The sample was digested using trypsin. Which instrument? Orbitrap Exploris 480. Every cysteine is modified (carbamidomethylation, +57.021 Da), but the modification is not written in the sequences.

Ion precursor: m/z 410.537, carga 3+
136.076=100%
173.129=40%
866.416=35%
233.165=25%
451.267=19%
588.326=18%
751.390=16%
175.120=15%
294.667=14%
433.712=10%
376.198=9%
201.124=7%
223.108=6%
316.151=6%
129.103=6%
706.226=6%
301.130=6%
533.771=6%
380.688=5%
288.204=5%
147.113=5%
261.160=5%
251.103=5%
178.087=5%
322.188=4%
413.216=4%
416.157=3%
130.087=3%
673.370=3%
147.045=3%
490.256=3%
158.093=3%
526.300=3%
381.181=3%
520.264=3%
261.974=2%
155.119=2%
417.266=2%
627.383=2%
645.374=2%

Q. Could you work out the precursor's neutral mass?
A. It comes to 1228.589 Da, via (m/z − 1.00728) × 3.

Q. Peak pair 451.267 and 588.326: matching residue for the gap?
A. The distance between the peaks is 137.059, which fits the residue mass of histidine (H), 137.059.

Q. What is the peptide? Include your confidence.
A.
1. YSIDYHYIR 0.99

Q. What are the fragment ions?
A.
175.12,y1
288.20,y2
451.27,y3
588.33,y4
294.67,y4^2+
751.39,y5
376.20,y5^2+
866.42,y6
433.71,y6^2+
490.26,y7^2+
533.77,y8^2+
251.10,b2
158.09,y1-17
223.11,a2
173.13,internal SI-28
201.12,internal SI
301.13,internal YH
316.15,internal SID
416.16,internal DYH
136.08,immonium Y